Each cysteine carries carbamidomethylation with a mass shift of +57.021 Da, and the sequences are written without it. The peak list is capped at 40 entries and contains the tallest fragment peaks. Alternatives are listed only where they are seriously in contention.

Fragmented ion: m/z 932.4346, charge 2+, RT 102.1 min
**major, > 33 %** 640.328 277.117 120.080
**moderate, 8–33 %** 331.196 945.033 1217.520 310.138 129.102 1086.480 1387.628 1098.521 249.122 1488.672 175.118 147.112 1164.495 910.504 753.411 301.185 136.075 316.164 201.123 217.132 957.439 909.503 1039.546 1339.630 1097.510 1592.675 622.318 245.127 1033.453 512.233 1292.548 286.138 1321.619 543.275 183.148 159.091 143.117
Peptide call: FEVTGLMENTEYQFR, 99%
Mods: none
Chemical formula: C83H122N20O27S
Precursor mass error: +2.0 ppm
Share of listed intensity explained: 30%
Bonds covered: 7 of 14
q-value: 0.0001
Source protein: Titin (Ttn, A2ASS6)
Position in protein: 21438-21452
Stretches of unproven order: F1-E2, G5-L6, N9-F14
Ions assigned: 120.080 (immonium F), 136.075 (immonium Y), 175.118 (y1), 249.122 (a2), 277.117 (b2), 957.439 (y7), 1086.480 (y8), 1217.520 (y9), 1387.628 (y11), 1488.672 (y12)

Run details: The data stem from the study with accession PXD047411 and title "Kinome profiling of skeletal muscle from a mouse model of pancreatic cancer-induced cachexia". Biological source: Mus musculus. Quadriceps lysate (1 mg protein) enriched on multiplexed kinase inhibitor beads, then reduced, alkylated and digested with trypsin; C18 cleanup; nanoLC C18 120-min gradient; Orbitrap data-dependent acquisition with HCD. Sample details: strain: C57BL/6J; material: quadriceps muscle; extract: multiplexed kinase inhibitor bead enrichment. Proteins were digested with trypsin. How were the spectra acquired? On Q Exactive HF, using HCD.